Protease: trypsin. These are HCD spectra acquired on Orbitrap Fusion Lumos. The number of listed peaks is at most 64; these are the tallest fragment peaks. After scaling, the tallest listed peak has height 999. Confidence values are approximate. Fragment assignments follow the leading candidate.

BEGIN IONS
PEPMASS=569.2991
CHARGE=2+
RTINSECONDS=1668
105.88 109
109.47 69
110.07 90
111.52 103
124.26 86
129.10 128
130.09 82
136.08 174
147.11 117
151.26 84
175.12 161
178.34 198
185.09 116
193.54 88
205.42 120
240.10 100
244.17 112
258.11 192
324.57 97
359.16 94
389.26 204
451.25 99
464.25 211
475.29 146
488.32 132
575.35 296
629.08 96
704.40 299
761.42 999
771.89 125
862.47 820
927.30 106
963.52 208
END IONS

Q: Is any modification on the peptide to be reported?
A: No modification to report.

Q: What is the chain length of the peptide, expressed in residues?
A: It has 11 residues.

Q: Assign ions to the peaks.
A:
| m/z | ion |
|---|---|
| 175.12 | y1 |
| 258.11 | b3-H2O |
| 359.16 | b4-H2O |
| 389.26 | y3 |
| 488.32 | y4 |
| 575.35 | y5 |
| 704.40 | y6 |
| 761.42 | y7 |
| 862.47 | y8 |
| 963.52 | y9 |

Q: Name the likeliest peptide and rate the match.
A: {"SSTTGESVITR": 0.99}